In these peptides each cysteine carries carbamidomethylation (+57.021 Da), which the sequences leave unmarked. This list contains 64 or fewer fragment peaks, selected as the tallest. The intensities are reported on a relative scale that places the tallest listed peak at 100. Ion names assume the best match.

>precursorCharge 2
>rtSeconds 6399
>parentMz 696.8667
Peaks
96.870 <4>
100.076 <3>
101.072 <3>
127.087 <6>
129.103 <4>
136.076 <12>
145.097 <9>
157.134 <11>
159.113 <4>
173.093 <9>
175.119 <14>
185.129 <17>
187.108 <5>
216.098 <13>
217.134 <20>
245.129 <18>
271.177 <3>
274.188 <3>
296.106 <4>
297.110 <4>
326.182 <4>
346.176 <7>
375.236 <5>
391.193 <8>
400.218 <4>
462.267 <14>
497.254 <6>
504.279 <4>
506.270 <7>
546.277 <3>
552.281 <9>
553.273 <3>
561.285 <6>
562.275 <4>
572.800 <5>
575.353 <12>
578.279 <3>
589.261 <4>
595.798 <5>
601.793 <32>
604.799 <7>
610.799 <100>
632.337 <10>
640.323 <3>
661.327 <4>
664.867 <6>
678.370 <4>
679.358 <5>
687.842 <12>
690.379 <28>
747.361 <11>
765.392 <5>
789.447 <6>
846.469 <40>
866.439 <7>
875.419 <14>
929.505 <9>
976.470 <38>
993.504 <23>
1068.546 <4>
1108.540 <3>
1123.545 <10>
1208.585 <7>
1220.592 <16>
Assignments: 175.119: y_1 +R; 274.188: y_2 +V; 375.236: y_3 +T; 462.267: y_4 +S; 575.353: y_5 +L; 690.379: y_6 +D; 789.447: y_7 +V; 846.469: y_8 +G; 993.504: y_9 +M[+15.9949]; 497.254: y_9++; 561.285: y_10++ +Q; 1208.585: y_11 +S; 604.799: y_11++; 640.323: y_12++ +A; 185.129: b_2 +LA; 400.218: b_4 +SQ; 929.505: y_9-CH4SO; 976.470: y_9-NH3; 552.281: y_10-H2O++; 572.800: y_11-CH4SO++; 595.798: y_11-H2O++; 157.134: a_2; 664.867: parent-CH4SO++; 101.072: Imm-Q
What it could be:
- LASQM[+15.9949]GVDLSTVR, probability 90%
PTMs: oxidation on M5
Elemental formula: C57H101N17O21S
Bond coverage: 12 of 12
Measured neutral mass: 1391.719 Da

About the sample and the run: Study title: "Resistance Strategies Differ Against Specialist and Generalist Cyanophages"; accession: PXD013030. The sample: organism: Synechococcus; treatment: cyanophage infection. Protein digestion was performed with trypsin. Instrument: Q Exactive; fragmentation: HCD.